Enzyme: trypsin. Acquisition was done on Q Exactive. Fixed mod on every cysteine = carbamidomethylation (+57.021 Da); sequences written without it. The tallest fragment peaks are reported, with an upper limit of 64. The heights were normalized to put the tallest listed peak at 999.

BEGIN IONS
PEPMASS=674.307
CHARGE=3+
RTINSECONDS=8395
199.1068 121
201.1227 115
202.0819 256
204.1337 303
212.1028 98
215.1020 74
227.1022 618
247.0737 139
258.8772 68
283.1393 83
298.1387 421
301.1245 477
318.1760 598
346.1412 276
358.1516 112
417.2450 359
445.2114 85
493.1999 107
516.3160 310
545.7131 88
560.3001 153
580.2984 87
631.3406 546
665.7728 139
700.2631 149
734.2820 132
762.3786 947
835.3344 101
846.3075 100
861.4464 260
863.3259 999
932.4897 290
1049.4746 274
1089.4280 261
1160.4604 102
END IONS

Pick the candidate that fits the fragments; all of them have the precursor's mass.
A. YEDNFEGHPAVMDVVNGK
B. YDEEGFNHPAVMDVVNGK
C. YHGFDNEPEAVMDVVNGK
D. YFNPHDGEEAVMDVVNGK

C

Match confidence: very strong
Matched peaks: internal EP-CO = 199.1068; y2 = 204.1337; internal DV = 215.1020; internal EP = 227.1022; internal MD = 247.0737; internal PEA = 298.1387; b2 = 301.1245; y3 = 318.1760; internal VMD = 346.1412; b3 = 358.1516; y4 = 417.2450; internal VMDV = 445.2114; y5 = 516.3160; y6 = 631.3406; b6 = 734.2820; y7 = 762.3786; a7 = 835.3344; b7-NH3 = 846.3075; y8 = 861.4464; b7 = 863.3259; y9 = 932.4897; b9 = 1089.4280; b10 = 1160.4604